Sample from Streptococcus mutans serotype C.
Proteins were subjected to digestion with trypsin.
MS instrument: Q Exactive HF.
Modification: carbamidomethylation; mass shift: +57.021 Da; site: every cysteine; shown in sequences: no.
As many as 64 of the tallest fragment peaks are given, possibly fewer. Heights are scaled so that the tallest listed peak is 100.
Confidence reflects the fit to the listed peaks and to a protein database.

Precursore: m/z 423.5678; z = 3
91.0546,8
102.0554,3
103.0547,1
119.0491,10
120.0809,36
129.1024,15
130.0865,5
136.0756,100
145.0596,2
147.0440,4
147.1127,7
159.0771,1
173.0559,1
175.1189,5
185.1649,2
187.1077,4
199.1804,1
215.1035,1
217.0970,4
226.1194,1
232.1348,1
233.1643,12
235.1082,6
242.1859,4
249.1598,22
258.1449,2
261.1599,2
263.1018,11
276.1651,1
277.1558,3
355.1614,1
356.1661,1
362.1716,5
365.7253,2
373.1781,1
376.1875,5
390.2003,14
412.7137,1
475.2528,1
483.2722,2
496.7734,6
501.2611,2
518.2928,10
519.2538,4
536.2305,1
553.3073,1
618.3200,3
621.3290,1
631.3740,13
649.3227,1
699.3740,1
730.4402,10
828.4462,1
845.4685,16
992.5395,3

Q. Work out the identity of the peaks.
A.
147.1127 → y1 +K
390.2003 → y3 +NE
518.2928 → y4 +K
631.3740 → y5 +L
730.4402 → y6 +V
365.7253 → y6^2
845.4685 → y7 +D
992.5395 → y8 +F
496.7734 → y8^2
553.3073 → y9^2 +L
277.1558 → b2 +YL
129.1024 → y1-H2O
130.0865 → y1-NH3
258.1449 → y2-H2O
373.1781 → y3-NH3
501.2611 → y4-NH3
828.4462 → y7-NH3
249.1598 → a2
187.1077 → internal DV-CO
215.1035 → internal DV
233.1643 → internal LF-CO
235.1082 → internal FD-CO
242.1859 → internal LK
261.1599 → internal LF
263.1018 → internal FD
362.1716 → internal FDV
376.1875 → internal LFD
475.2528 → internal LFDV
102.0554 → Imm-E
120.0809 → Imm-F
136.0756 → Imm-Y

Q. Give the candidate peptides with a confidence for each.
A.
* YLFDVLKNEK (near certain, 99%)

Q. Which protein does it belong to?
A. Cof-type HAD-IIB family hydrolase (IGS65_005840, A0AAX1K0D3), residues 90 to 99.

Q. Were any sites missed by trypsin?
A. 1; cleavage was missed after K7.

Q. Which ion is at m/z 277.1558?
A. You are looking at b2 at m/z 277.1558, which corresponds to the first 2 residues (YL), charge 1+.

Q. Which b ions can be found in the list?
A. b2.